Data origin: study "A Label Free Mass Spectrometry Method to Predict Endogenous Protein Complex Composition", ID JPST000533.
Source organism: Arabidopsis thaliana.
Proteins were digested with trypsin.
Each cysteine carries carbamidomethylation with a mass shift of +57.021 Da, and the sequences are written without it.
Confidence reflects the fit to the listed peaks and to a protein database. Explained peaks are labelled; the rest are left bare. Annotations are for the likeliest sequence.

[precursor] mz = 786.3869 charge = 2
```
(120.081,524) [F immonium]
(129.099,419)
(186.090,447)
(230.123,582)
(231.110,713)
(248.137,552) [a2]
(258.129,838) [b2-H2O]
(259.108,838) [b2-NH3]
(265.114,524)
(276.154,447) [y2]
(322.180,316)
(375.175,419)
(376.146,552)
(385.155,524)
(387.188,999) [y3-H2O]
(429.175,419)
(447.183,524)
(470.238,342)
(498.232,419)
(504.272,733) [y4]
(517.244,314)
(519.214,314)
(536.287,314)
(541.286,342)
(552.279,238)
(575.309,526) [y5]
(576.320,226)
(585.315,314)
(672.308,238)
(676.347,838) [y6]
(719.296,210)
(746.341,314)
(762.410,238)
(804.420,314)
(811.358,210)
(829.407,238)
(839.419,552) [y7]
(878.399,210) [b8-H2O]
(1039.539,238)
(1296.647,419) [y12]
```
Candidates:
  QFGSLAEYTAVEEK, probability 0.90
Modified residues: none; Formula: C70H106N16O25; Theoretical neutral mass: 1570.7515 Da; Error: +4.9 ppm; Share of listed intensity explained: 42%; Bonds covered: 6 of 13